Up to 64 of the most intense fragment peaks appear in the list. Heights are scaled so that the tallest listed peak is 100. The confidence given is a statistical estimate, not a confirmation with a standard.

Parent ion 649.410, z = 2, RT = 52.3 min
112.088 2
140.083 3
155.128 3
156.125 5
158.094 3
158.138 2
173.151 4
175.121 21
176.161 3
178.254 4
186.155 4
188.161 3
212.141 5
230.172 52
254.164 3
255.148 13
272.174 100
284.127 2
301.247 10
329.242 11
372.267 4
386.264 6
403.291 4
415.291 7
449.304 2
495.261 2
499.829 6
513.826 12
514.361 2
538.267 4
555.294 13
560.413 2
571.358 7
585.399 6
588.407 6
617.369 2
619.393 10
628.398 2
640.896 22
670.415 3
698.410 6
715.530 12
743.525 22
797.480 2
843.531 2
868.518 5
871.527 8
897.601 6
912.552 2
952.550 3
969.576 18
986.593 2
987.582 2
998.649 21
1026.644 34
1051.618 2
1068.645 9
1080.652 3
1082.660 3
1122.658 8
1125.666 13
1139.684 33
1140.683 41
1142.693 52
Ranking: {"[+229.1629]-VGK[+229.1629]PGEPR": "99%"}
PTMs: a TMT 6/10/11-plex tag on the N-terminus and a TMT 6/10/11-plex tag on K3
Molecular formula: C52[13C]8H102N14[15N]2O15
Theoretical neutral mass: 1296.7920 Da
Backbone bonds with an ion: 6 of 7
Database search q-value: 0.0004
Taxon: Desulfitobacterium hafniense
Neutral mass: 1296.805 Da
What each peak is:
112.088 2 imm. R-NH3
140.083 3 ?
155.128 3 ?
156.125 5 ?
158.094 3 y1-NH3+
158.138 2 ?
173.151 4 ?
175.121 21 y1+
176.161 3 ?
178.254 4 ?
186.155 4 ?
188.161 3 ?
212.141 5 ?
230.172 52 cleaved tag
254.164 3 y2-H2O+
255.148 13 y2-NH3+
272.174 100 y2+
284.127 2 internal PGE
301.247 10 a1+
329.242 11 b1+
372.267 4 ?
386.264 6 b2+
403.291 4 ?
415.291 7 internal GK[+229.1629]
449.304 2 b5++
495.261 2 ?
499.829 6 ?
513.826 12 b6++
514.361 2 ?
538.267 4 y5-NH3+
555.294 13 y5+
560.413 2 ?
571.358 7 ?
585.399 6 ?
588.407 6 ?
617.369 2 ?
619.393 10 ?
628.398 2 ?
640.896 22 parent-NH3++
670.415 3 ?
698.410 6 ?
715.530 12 a3+
743.525 22 b3+
797.480 2 ?
843.531 2 ?
868.518 5 ?
871.527 8 ?
897.601 6 b5+
912.552 2 y6+
952.550 3 y7-NH3+
969.576 18 y7+
986.593 2 ?
987.582 2 ?
998.649 21 a6+
1026.644 34 b6+
1051.618 2 ?
1068.645 9 ?
1080.652 3 ?
1082.660 3 ?
1122.658 8 ?
1125.666 13 ?
1139.684 33 ?
1140.683 41 ?
1142.693 52 ?

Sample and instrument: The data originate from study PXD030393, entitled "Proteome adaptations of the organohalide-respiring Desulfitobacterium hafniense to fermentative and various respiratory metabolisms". Sampled organism(s): Desulfitobacterium hafniense DCB-2. Sample details: strain: DCB-2; material: cells; extract: OFF-Gel peptide fraction; fraction: 12. Enzymatic digestion was performed using trypsin. Instrument: Orbitrap Fusion Lumos (fragmentation by HCD).